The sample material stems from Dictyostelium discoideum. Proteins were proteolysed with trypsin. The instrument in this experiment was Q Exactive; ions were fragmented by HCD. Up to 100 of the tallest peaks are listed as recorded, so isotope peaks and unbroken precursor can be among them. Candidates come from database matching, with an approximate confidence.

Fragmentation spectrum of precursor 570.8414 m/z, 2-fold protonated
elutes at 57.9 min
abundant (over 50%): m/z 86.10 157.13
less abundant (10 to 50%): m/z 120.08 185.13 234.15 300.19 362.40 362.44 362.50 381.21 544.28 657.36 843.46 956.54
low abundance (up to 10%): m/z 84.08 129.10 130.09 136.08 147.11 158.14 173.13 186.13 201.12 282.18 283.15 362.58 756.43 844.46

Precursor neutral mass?
Neutral mass: 1139.668 Da; formula: (m/z − 1.00728) × 2.

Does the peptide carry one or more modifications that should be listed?
No reportable modification.

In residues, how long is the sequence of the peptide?
10 residues in total.

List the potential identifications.
ALLSVIYFSK
Est. probability: 0.99

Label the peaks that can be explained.
imm K-NH3 84.08
imm L/I 86.10
imm F 120.08
y1-H2O 129.10
y1-NH3 130.09
imm Y 136.08
y1 147.11
a2 157.13
a2 iso1 158.14
internal LS-CO 173.13
b2 185.13
b2 iso1 186.13
internal LS 201.12
y2 234.15
internal LSV-H2O 282.18
internal LSV 300.19
y3 381.21
y4 544.28
y5 657.36
y6 756.43
y7 843.46
y7 iso1 844.46
y8 956.54